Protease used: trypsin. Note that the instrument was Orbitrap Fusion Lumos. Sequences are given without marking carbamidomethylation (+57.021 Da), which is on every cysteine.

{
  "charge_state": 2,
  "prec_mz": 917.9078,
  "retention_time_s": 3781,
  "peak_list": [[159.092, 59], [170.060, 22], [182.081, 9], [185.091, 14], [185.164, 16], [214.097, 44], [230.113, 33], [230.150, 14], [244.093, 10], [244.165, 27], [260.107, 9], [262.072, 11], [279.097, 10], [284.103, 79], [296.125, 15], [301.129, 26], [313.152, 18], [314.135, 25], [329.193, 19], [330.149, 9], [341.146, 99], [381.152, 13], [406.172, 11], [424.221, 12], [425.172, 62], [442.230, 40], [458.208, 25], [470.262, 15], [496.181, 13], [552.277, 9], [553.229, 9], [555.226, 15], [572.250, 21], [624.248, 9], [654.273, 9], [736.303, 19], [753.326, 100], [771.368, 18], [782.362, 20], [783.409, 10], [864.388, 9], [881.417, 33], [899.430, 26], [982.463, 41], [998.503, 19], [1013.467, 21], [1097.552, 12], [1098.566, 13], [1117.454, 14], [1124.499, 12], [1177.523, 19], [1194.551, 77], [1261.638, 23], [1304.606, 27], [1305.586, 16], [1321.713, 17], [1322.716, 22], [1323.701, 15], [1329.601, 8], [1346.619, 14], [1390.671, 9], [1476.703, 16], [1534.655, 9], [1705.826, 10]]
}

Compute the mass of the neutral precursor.
The expression (m/z − 1.00728) × 2 evaluates to 1833.801 Da.

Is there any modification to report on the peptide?
No modification to report.

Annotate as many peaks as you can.
182.081 is y1 +Y, 296.125 is y2 +N, 555.226 is y4 +MQ, 753.326 is y6 +PT, 881.417 is y7 +K, 982.463 is y8 +T, 1194.551 is y10 +PD, 1534.655 is y13 +PDQ, 301.129 is b2 +WN, 279.097 is y2-17, 406.172 is y3-18, 736.303 is y6-17, 864.388 is y7-17, 1177.523 is y10-17, 1304.606 is y11-18, 1305.586 is y11-17, 284.103 is b2-17, 381.152 is b3-17, 496.181 is b4-17, 624.248 is b5-17, 230.150 is internal-TK, 244.093 is internal-DQ, 260.107 is internal-MQ, 314.135 is internal-PDT, 330.149 is internal-PTM, 341.146 is internal-PDQ, 442.230 is internal-PDTK, 458.208 is internal-PTMQ, 553.229 is internal-PDQPD, 572.250 is internal-PTMQN, 654.273 is internal-PDQPDT, 159.092 is Imm-W

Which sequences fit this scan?
WNPDQPDTKPTMQNY (prob. 99%)

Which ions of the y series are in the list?
y1, y2, y4, y6, y7, y8, y10 and y13.

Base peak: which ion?
m/z 753.326 is identified as y6, representing the last 6 residues (PTMQNY), charge 1+.

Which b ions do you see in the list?
b2.